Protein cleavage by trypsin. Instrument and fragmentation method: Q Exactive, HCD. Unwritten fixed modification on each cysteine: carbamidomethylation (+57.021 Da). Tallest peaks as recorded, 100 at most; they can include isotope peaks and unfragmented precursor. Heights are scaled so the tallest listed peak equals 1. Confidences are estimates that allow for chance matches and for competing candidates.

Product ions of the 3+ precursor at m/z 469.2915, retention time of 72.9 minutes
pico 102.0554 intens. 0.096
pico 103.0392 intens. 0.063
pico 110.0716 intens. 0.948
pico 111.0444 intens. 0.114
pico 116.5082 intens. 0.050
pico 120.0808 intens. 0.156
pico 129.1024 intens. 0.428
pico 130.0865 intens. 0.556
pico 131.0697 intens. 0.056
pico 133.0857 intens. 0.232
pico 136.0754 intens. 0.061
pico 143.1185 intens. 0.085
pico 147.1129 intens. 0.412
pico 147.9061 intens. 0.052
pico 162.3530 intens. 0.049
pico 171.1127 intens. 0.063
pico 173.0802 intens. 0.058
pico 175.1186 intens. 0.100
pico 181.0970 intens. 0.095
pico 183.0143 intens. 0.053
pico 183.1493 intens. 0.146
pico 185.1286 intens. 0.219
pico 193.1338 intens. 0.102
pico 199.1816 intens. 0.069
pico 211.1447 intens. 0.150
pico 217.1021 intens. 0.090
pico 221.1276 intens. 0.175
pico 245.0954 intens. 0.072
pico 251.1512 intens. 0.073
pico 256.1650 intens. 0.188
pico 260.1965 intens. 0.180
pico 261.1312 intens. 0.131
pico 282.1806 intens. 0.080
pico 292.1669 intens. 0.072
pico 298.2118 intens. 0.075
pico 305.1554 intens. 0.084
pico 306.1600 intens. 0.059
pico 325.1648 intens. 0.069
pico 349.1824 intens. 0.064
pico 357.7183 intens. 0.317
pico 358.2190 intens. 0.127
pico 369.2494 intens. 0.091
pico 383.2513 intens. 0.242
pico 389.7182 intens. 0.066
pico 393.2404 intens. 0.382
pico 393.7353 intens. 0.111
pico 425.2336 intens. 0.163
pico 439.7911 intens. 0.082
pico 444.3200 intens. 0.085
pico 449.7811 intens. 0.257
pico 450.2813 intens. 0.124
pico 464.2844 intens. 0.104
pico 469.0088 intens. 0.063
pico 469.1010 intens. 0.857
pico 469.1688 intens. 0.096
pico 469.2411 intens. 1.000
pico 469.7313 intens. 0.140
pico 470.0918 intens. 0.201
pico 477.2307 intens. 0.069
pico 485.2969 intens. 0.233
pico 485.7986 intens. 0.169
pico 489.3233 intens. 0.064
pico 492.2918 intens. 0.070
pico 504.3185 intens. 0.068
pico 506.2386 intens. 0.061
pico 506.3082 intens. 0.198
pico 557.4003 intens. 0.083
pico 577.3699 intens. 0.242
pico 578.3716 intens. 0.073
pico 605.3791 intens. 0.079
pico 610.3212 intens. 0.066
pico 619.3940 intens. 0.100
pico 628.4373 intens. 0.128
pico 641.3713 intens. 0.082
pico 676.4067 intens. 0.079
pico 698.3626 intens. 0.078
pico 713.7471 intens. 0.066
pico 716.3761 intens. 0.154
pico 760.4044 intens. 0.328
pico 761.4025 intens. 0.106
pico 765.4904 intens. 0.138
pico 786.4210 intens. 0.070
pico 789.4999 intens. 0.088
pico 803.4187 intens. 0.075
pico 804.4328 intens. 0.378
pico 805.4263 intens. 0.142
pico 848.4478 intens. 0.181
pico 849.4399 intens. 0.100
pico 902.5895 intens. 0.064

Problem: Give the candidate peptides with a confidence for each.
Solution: M[Oxidation]PLAVLHALALIK, 99%

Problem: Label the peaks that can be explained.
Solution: 110.0716 imm. H | 129.1024 y1-H2O | 130.0865 y1-NH3 | 147.1129 y1 | 181.0970 b2-CH4SO | 217.1021 a2 | 245.0954 b2 | 256.1650 internal ALA | 260.1965 y2 | 282.1806 internal PLA | 298.2118 internal LAL | 369.2494 internal ALAL | 383.2513 y7^2 | 389.7182 b7^2 | 425.2336 b8^2 | 439.7911 y8^2 | 444.3200 y4 | 464.2844 b5-CH4SO | 489.3233 y9^2 | 557.4003 y5 | 577.3699 b6-CH4SO | 578.3716 b6-CH4SO isotope | 628.4373 y6 | 641.3713 b6 | 760.4044 b7-H2O | 761.4025 b7-H2O isotope | 765.4904 y7

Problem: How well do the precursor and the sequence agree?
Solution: theoretical_mz=469.2915; error=0.0 ppm.

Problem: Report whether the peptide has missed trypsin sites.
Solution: Missed cleavages: none.

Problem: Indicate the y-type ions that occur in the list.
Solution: y1, y2, y4, y5, y6, y7, y8 and y9.